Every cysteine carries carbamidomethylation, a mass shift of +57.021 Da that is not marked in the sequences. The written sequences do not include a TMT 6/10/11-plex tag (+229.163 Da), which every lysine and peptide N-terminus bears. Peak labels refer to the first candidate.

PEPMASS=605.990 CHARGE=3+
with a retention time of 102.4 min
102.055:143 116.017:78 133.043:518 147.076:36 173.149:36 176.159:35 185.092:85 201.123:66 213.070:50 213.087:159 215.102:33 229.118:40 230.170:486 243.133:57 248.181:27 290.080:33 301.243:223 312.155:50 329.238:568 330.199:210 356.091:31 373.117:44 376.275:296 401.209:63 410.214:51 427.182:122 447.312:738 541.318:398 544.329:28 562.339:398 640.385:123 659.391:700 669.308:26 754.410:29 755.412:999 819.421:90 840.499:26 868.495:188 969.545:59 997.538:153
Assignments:
376.275	y1
447.312	y2
562.339	y3
659.391	y4
330.199	y4²⁺
819.421	y5
410.214	y5²⁺
329.238	b1
541.318	b3
640.385	b4
755.412	b5
868.495	b6
997.538	b7
544.329	y3-H2O
401.209	y5-H2O²⁺
301.243	a1
840.499	a6
969.545	a7
185.092	internal-PD-CO
201.123	internal-DL-CO
213.087	internal-PD
215.102	internal-DV
229.118	internal-DL
243.133	internal-LE
290.080	internal-EC
312.155	internal-PDV
373.117	internal-CPD
427.182	internal-PDVD
669.308	internal-PDVDLE
102.055	E immonium
133.043	C(cam) immonium
230.170	cleaved tag
Suggested sequence: VPDVDLECPDAK
Probability: 0.99
Other contenders: -
Modified residues: only the fixed ones | Monoisotopic mass: 1814.9490 Da | Explained intensity: 96% | Bonds covered: 10 of 11 | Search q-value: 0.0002 | Taxon: Mus musculus | Measured neutral mass: 1814.948 Da | Order not fixed by the main ion series: P2-D3

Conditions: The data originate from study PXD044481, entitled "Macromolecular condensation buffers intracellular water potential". The specimen is from Mus musculus. Conditions of this sample: material: primary lung fibroblasts; tmt channels: control, hypoosmotic, hyperosmotic, low temperature, high temperature (duplicates) mixed in one run. Peptides were produced with trypsin as the protease. Acquisition: HCD on Q Exactive.